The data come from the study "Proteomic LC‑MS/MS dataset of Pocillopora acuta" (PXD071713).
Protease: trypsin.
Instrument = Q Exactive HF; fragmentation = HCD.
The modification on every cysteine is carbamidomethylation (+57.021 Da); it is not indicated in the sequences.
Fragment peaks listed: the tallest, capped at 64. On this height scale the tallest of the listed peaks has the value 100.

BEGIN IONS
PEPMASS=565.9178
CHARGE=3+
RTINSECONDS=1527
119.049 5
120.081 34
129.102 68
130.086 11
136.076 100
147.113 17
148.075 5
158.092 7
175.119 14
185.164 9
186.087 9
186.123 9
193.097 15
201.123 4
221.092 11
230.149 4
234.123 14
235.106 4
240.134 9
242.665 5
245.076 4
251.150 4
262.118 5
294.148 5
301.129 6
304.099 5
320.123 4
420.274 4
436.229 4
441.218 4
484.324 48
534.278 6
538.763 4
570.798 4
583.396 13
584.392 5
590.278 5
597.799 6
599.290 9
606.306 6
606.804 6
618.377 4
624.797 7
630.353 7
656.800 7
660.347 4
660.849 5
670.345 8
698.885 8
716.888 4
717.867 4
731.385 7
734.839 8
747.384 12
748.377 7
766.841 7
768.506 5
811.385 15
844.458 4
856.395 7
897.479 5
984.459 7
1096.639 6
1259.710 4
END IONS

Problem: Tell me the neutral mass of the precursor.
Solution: With 1.00728 as the proton mass, (m/z − 1.00728) × 3 = 1694.732 Da.

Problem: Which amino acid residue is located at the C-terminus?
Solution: K, lysine.

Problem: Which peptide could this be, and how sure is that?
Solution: YGYDEEKPCIFM[Oxidation]K
Posterior probability: 99%

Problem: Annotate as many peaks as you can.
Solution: 120.081 is Imm-F; 129.102 is y1-H2O; 130.086 is y1-NH3; 136.076 is Imm-Y; 147.113 is y1; 193.097 is a2; 221.092 is b2; 230.149 is y2-CH4SO; 294.148 is y2; 441.218 is y3; 590.278 is y9-H2O^2; 599.290 is y9^2; 624.797 is y10-CH4SO^2; 656.800 is y10^2; 734.839 is y12-CH4SO^2; 747.384 is y6-CH4SO; 766.841 is y12^2; 811.385 is y6
Probable second peptide in the scan: NALHYAADAGKVPIVR, 3+, precursor 565.65. Ions: 175.119 is y1; 186.087 is b2; 436.229 is b4; 484.324 is y4; 583.396 is y5; 768.506 is y7; 856.395 is b8; 984.459 is b10; 1259.710 is y12